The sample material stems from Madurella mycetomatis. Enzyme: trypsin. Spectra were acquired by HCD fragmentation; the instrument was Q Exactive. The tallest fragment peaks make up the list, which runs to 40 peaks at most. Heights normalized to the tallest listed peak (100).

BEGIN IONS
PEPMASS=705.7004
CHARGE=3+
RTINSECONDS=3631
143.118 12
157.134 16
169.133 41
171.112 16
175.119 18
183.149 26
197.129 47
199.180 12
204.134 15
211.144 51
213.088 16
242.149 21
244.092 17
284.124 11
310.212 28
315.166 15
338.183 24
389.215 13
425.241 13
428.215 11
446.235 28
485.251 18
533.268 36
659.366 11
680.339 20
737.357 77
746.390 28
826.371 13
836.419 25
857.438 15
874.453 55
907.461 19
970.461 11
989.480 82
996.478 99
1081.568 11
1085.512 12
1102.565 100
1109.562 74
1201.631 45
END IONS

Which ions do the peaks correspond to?
204.134 → y2 +GK
389.215 → y4 +GQ
446.235 → y5 +G
533.268 → y6 +S
680.339 → y7 +F
737.357 → y8 +G
836.419 → y9 +V
907.461 → y10 +A
485.251 → b4
826.371 → b7 +PED
996.478 → b9 +LG
1109.562 → b10 +I
315.166 → y3-NH3
1081.568 → a10
338.183 → internal-LSH

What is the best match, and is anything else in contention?
FLSHPEDLGIVAVGFSGGQGK
Reliability: secure, 99%
Not ruled out: -